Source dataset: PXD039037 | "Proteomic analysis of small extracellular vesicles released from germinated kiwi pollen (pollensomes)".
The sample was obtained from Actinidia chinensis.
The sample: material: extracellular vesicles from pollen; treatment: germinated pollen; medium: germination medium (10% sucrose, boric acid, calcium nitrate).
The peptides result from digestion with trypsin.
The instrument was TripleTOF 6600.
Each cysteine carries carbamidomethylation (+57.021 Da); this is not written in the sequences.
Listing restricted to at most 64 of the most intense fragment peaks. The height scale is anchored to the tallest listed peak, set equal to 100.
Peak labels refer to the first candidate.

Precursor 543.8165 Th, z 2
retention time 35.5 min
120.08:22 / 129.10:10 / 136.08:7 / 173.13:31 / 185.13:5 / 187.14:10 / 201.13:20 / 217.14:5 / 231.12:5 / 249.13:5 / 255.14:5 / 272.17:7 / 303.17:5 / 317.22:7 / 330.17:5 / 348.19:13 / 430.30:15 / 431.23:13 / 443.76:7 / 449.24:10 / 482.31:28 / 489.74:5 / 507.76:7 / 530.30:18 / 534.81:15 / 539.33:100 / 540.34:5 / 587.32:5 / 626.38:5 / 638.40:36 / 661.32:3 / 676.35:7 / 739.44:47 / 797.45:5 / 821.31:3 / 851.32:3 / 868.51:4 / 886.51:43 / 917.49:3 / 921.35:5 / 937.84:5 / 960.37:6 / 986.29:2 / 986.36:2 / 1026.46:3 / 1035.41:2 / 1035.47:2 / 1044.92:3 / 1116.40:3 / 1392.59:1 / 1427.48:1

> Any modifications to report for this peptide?
Nope.

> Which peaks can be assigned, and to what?
y2 272.17
y4 482.31
y5 539.33
y6 638.40
y7 739.44
y8 886.51
y8++ 443.76
b2 201.13
b3 348.19
b4 449.24
y2-NH3 255.14
y8-H2O 868.51
b4-H2O 431.23
b5-H2O 530.30
b6-H2O 587.32
b8-H2O 797.45
a2 173.13
precursor-H2O++ 534.81
imm(F) 120.08

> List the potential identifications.
- SLFTVGPLPR, 99%

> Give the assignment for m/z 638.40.
The signal at m/z 638.40 corresponds to y6, namely the last 6 residues (VGPLPR), charge 1+.

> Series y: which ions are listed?
y2, y4, y5, y6, y7 and y8.